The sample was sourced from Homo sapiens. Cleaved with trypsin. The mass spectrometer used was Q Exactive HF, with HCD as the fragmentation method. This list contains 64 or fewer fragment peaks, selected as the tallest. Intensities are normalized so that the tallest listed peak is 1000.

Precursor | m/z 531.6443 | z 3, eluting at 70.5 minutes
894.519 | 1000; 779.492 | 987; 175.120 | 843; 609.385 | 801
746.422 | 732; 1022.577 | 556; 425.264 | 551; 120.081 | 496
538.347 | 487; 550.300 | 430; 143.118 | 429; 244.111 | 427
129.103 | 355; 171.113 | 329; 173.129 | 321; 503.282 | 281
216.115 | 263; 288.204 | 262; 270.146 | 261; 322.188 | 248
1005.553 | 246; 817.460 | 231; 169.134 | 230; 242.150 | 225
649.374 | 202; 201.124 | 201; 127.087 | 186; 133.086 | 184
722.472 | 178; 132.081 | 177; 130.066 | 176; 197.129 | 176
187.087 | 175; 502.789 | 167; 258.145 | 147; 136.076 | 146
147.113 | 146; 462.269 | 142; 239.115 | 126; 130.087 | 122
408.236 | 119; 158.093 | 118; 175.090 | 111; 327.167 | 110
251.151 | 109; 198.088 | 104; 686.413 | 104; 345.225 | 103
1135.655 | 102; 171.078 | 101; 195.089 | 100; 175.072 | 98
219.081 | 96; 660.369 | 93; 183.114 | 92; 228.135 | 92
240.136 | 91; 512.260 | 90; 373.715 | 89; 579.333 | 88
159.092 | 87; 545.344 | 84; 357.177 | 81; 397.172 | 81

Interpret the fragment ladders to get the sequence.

A precursor at m/z 531.6443 with charge 3+ means a neutral mass of 1591.911 Da.

Reading the y ions from the C-terminus, with water plus a proton (19.018) as the start:
y1 175.120: +156.102 = R
y2 288.204: +113.084 = L/I
y3 425.264: +137.060 = H
y4 538.347: +113.083 = L/I
y5 609.385: +71.038 = A
y6 722.472: +113.087 = L/I
y7 779.492: +57.020 = G
y8 894.519: +115.027 = D
y9 1022.577: +128.058 = Q
y10 1135.655: +113.078 = L/I
What is left from the last y ion to MH+: 457.26 = a gap, left open

So far the sequence reads [457.26]LQDGLALHLR, with masses in place of the unread parts. Each L may be isoleucine.

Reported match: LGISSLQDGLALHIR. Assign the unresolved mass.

- LGISS: calculated 457.254, observed 457.26
Calculated mass 1591.905 Da; observed 1591.911 Da.

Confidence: 0.98
Interpreted peaks: a2 = 143.118 | y1-NH3 = 158.093 | b2 = 171.113 | IS-CO internal = 173.129 | SS internal = 175.072 | y1 = 175.120 | IS-H2O internal = 183.114 | IS internal = 201.124 | GIS-H2O internal = 240.136 | LQ internal = 242.150 | LH internal = 251.151 | GIS internal = 258.145 | y2 = 288.204 | ALH internal = 322.188 | LQD internal = 357.177 | y3-NH3 = 408.236 | y3 = 425.264 | y9-H2O++ = 502.789 | y9-NH3++ = 503.282 | y4 = 538.347 | y5 = 609.385 | y6 = 722.472 | y7 = 779.492 | y8 = 894.519 | y9-NH3 = 1005.553 | y9 = 1022.577 | y10 = 1135.655